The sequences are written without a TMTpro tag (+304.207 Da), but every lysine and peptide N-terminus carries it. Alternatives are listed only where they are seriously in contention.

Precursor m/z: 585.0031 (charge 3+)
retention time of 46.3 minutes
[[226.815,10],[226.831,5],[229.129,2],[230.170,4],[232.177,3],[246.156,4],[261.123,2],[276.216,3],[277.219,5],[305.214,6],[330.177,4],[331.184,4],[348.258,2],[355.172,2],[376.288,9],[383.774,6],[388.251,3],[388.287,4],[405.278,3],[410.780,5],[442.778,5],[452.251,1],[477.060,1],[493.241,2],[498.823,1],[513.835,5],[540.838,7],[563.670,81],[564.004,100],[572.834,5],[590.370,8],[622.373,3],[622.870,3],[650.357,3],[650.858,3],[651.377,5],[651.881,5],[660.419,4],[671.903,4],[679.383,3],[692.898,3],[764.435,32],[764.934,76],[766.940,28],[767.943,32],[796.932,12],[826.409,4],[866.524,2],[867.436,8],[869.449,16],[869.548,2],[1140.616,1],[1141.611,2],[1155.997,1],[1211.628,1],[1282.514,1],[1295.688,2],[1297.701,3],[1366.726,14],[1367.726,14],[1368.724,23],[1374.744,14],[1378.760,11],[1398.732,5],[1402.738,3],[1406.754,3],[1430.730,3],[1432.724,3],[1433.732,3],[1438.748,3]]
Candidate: M[+15.9949]KPYVYTAR (90%)
Molecular formula: C68[13C]14H131N15[15N]4O20S | Mass error: -0.8 ppm | Explained intensity: 37% | Backbone bonds with an ion: 5 of 8 | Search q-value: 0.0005 | Taxon: Bdellovibrio bacteriovorus | Residues whose order the peaks leave open: P3-Y4, Y6-T7, A8-R9
Matched peaks: 564.004 is p-CH4SO^3 iso1, 563.670 is p-CH4SO^3, 869.449 is y7, 305.214 is intact tag, 442.778 is b2^2, 651.881 is y8^2 iso1, 651.377 is y8^2, 572.834 is b4^2, 330.177 is y3-NH3, 246.156 is y2, 622.870 is b5^2 iso1, 622.373 is b5^2, 493.241 is y4-NH3, 229.129 is y2-NH3, 452.251 is b1

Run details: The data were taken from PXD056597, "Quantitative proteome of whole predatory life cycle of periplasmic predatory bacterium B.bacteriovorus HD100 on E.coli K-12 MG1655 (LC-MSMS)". Sample from Bdellovibrio bacteriovorus HD100. The sample: strain: HD100 and K-12 MG1655; material: cell pellet; genotype: wild type; medium: Ca/HEPES buffer. The proteins underwent trypsin digestion. The experiment used Orbitrap Fusion Lumos as its mass spectrometer.